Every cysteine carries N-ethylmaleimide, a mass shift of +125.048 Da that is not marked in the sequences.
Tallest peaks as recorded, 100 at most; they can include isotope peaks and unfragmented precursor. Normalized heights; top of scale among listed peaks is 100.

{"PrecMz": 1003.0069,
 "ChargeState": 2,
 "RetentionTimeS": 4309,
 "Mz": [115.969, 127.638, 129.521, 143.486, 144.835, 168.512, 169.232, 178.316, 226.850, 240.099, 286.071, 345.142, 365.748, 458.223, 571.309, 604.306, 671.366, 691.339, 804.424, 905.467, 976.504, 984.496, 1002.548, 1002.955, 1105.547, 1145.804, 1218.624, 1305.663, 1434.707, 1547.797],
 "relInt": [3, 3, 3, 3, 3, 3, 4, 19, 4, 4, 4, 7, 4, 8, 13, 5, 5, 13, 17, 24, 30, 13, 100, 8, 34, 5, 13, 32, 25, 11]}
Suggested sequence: LSEQLESLEATLSTEQAR
Assignment confidence: confident, 99%
Error: -0.9 ppm; Bonds covered: 10 of 17; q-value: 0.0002
Fragment assignments: 345.14 -> internal SEQ, 458.22 -> b4, 571.31 -> b5, 604.31 -> y5, 691.34 -> y6, 804.42 -> y7, 905.47 -> y8, 976.50 -> y9, 1105.55 -> y10, 1218.62 -> y11, 1305.66 -> y12, 1434.71 -> y13, 1547.80 -> y14

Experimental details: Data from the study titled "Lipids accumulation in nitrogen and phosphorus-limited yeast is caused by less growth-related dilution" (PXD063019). Organisms in this study: Yarrowia lipolytica and Rhodotorula toruloides. Sample conditions: strain: IFO0880; material: cells; method: label-free data-dependent acquisition, Orbitrap Fusion Lumos. Digestion of the proteins employed trypsin. MS2 fragmentation method: HCD.